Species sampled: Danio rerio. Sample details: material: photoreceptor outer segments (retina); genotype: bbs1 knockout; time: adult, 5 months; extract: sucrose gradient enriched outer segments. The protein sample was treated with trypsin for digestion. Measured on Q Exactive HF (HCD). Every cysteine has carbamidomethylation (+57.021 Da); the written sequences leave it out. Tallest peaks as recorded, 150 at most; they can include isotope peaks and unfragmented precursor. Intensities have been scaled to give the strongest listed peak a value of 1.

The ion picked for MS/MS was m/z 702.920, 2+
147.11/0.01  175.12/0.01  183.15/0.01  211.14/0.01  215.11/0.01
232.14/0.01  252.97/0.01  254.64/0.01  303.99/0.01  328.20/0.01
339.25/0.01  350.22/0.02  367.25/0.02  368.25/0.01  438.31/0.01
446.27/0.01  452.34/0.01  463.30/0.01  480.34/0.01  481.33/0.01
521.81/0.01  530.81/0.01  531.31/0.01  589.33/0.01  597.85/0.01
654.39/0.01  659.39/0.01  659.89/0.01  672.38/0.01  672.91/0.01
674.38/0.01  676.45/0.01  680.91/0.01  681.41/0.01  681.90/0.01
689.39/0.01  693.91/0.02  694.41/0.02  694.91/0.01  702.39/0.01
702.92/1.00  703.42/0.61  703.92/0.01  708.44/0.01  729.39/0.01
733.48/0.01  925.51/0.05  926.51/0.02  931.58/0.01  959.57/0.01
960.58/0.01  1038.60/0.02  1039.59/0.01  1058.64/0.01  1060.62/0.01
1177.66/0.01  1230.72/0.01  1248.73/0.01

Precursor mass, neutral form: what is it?
1403.825 Da; that is (m/z − 1.00728) times 2.

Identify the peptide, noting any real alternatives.
PIRIPVGPETLGR [0.99]

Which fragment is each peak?
y1 = 175.12 | a2 = 183.15 | b2 = 211.14 | y2-17 = 215.11 | y2 = 232.14 | y3-17 = 328.20 | a3 = 339.25 | b3-17 = 350.22 | b3 = 367.25 | b3 13C = 368.25 | y4 = 446.27 | b4-17 = 463.30 | b10-18^2 = 521.81 | b10^2 = 530.81 | b10^2 13C = 531.31 | y11-17^2 = 589.33 | y11^2 = 597.85 | y12^2 = 654.39 | b6 = 676.45 | prec-18^2 = 693.91 | prec-17^2 = 694.41 | prec-17^2 13C = 694.91 | prec^2 = 702.92 | prec^2 13C = 703.42 | prec^2 13C2 = 703.92 | y7 = 729.39 | b7 = 733.48 | y9 = 925.51 | y9 13C = 926.51 | a9 = 931.58 | b9 = 959.57 | b9 13C = 960.58 | y10 = 1038.60 | y10 13C = 1039.59 | b10 = 1060.62 | y11-17 = 1177.66 | b12 = 1230.72